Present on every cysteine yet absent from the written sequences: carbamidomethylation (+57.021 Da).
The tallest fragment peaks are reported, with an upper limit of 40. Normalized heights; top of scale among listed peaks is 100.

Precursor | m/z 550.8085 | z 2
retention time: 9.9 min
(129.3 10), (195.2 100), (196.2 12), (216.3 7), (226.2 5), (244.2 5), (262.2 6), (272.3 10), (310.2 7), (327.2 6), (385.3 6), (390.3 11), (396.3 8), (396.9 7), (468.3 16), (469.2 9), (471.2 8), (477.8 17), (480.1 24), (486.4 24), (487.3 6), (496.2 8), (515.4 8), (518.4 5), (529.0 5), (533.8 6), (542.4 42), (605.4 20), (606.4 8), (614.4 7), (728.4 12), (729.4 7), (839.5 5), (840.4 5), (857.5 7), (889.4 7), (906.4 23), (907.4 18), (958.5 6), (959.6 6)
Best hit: AATENKTLPR
Match probability: 0.99
Modified residues: none
Error: +3.5 ppm
Bond coverage: 8 of 9
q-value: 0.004
Specificity: one end was not made by the enzyme
Order not fixed by the main ion series: P9-R10
Peaks accounted for: 272.3 [y2], 385.3 [y3], 486.4 [y4], 614.4 [y5], 728.4 [y6], 857.5 [y7], 958.5 [y8], 480.1 [y8²⁺], 515.4 [y9²⁺], 244.2 [b3], 468.3 [y4-H2O], 839.5 [y7-H2O], 226.2 [b3-H2O], 216.3 [a3], 729.4 [y6 iso1]

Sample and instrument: Origin (species): Sus scrofa domesticus. Sample details: strain: Duroc; material: seminal plasma extracellular vesicles; method: nano-LC C18, Orbitrap Fusion Lumos, positive mode, data-dependent acquisition. Enzyme used for proteolysis: trypsin. Note that fragmentation was by HCD. Fragment tolerance: 0.5 m/z.